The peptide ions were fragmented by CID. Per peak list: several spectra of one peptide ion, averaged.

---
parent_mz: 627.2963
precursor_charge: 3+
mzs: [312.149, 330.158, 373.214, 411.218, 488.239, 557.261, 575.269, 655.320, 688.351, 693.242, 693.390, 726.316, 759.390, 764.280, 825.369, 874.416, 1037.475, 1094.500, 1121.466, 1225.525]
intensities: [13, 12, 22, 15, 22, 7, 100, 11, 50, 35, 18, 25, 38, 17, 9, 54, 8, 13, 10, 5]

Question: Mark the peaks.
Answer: 373.214: y3; 488.239: y4; 575.269: y5; 688.351: y6; 759.390: y7; 874.416: y8; 1037.475: y9; 1094.500: y10; 1225.525: y11; 726.316: y13²⁺; 330.158: b3; 655.320: b6; 1121.466: b10; 557.261: y5-H2O; 312.149: b3-H2O; 411.218: b4-H2O; 825.369: b8-H2O; 693.242: internal PEMGYD

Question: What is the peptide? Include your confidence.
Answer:
#1 LESVPEMGYDALSDTPR (secure)